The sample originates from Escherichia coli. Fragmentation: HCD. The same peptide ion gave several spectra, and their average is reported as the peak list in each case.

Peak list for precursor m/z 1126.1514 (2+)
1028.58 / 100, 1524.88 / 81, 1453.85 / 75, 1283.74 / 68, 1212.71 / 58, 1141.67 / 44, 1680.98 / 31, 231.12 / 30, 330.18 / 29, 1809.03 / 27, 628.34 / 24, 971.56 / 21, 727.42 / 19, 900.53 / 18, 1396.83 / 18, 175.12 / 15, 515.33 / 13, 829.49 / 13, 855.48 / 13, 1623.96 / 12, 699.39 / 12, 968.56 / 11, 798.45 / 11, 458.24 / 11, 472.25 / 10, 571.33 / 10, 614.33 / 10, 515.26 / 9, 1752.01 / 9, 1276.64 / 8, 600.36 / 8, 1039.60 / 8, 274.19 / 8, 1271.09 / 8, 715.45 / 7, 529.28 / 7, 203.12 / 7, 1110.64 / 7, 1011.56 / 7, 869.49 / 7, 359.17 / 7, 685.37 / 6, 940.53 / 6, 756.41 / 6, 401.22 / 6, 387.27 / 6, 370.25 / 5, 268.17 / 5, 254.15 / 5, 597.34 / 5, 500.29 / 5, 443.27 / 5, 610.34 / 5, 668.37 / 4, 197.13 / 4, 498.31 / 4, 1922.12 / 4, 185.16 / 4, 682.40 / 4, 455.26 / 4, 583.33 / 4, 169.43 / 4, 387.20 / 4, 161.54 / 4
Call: VMVIGAGVAGLAAIGAANSLGAIVR
Chance of being right: 0.99
Modifications: none | Formula: C99H175N29O28S | Calculated mass: 2250.2882 Da | Intensity explained: 84% | From protein: NAD(P) transhydrogenase subunit alpha (pntA, P07001) | Residues: 168-192 | Species: Escherichia coli | Order not fixed by the main ion series: V1-M2, S19-L20, G21-A22
Interpreted peaks: 175.12 = y1; 203.12 = a2; 231.12 = b2; 274.19 = y2; 330.18 = b3; 370.25 = y3-17; 387.27 = y3; 401.22 = internal-MVIG; 443.27 = b4; 498.31 = y5-17; 500.29 = b5; 515.33 = y5; 571.33 = b6; 600.36 = a7; 610.34 = b7-18; 628.34 = b7; 715.45 = y7; 727.42 = b8; 798.45 = b9; 829.49 = y8; 855.48 = b10; 900.53 = y9; 968.56 = b11; 971.56 = y10; 1011.56 = y11-17; 1028.58 = y11; 1039.60 = b12; 1110.64 = b13; 1141.67 = y12; 1212.71 = y13; 1283.74 = y14; 1396.83 = y15; 1453.85 = y16; 1524.88 = y17; 1623.96 = y18; 1680.98 = y19; 1752.01 = y20; 1809.03 = y21; 1922.12 = y22